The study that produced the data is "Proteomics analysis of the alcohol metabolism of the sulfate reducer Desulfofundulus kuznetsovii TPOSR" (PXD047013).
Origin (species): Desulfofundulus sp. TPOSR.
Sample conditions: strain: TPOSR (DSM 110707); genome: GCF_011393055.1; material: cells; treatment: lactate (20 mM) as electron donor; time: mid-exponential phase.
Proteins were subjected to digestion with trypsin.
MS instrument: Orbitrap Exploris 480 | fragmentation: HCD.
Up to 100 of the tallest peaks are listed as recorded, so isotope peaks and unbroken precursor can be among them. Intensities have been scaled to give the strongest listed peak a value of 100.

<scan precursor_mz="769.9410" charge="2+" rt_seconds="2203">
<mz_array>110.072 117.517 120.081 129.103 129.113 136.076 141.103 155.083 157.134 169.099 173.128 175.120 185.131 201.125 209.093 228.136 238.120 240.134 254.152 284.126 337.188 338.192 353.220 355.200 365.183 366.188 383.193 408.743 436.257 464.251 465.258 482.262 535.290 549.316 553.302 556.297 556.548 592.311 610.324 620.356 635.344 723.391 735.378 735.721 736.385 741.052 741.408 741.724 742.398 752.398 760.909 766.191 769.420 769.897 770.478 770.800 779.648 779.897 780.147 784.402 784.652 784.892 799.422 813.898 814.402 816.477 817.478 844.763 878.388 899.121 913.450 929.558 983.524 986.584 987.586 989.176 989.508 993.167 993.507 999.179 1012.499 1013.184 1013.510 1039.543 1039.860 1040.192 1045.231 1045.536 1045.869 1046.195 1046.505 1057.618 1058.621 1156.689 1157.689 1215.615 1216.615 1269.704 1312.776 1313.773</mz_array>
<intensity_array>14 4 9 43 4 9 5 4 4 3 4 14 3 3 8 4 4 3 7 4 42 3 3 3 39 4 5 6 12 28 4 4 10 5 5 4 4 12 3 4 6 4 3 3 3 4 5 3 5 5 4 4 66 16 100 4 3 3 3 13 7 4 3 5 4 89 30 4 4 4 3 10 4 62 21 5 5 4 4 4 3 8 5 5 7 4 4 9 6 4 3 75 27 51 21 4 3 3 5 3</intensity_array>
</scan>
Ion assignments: y8 at 816.48 | y11 at 1057.62 | y10 at 986.58 | y12 at 1156.69 | b4-H2O at 365.18 | y8 13C at 817.48 | b5-H2O at 464.25 | y11 13C at 1058.62 | y10 13C at 987.59 | y12 13C at 1157.69 | y1 at 175.12 | b7-H2O at 592.31 | b6-H2O at 535.29 | y9 at 929.56 | F immonium at 120.08 | b2-H2O at 209.09 | PGV internal at 254.15 | y8++ at 408.74 | b4 at 383.19 | y14 at 1312.78 | b6 at 553.30 | y5 at 549.32 | b5 at 482.26 | VAG internal at 228.14 | b4-H2O 13C at 366.19 | y6 at 620.36 | b5-H2O 13C at 465.26 | b3 at 284.13 | R immonium at 129.11 | PG internal at 155.08 | PGVV internal at 353.22 | a4 at 355.20 | b7 at 610.32 | y14 13C at 1313.77
Interpretation: EPGVVAGLPVAGAVFR
Probability: 99%
Other candidates: nothing close
PTMs: none
Chemical formula: C71H115N19O19
Calculated mass: 1537.8617 Da
Error: +3.8 ppm
Share of listed intensity explained: 51%
Source protein: Probable nicotinate-nucleotide pyrophosphorylase [carboxylating] (SAMN02745219_01076, A0A1M6E041)
Precursor neutral mass: 1537.867 Da
Residues whose order the peaks leave open: E1-P2, P9-V10, G12-F15